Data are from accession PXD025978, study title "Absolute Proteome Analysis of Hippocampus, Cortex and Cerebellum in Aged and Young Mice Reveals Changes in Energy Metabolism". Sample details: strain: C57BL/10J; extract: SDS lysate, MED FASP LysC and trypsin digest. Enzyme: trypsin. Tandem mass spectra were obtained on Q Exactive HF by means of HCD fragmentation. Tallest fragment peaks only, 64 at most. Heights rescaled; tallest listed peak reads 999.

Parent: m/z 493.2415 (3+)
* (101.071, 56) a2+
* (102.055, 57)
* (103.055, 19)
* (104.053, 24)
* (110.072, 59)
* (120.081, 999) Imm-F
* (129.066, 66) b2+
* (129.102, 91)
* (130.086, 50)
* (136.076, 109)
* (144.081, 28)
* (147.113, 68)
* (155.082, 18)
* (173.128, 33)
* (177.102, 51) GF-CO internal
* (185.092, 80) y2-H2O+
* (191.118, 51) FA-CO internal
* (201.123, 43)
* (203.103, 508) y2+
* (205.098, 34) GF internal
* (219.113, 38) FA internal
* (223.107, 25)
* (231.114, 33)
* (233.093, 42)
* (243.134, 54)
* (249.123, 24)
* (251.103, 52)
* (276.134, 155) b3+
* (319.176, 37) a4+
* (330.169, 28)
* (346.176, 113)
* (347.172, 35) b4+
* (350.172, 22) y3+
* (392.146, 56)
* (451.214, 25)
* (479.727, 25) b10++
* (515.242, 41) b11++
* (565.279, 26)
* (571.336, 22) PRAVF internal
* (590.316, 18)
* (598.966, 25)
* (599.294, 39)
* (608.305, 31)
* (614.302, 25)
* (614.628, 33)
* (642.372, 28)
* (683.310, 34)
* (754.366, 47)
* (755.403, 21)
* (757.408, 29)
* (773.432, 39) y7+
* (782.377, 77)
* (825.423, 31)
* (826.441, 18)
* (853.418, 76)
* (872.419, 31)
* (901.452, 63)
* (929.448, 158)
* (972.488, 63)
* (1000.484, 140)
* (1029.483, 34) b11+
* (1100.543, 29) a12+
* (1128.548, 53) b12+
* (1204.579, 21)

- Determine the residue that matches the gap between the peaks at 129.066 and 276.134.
  Delta = 147.068; match: phenylalanine (F) (residue mass 147.068).

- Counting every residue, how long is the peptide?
  Residues: 15.

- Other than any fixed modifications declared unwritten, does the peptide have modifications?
  No, none.

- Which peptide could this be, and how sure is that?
  AGFAGDDAPRAVFPS 0.99

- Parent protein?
  Actin, cytoplasmic 2 (Actg1, P63260), residues 19 to 33; number of other genes with the same peptide: 6.

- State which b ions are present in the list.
  b2, b3, b4, b10, b11 and b12.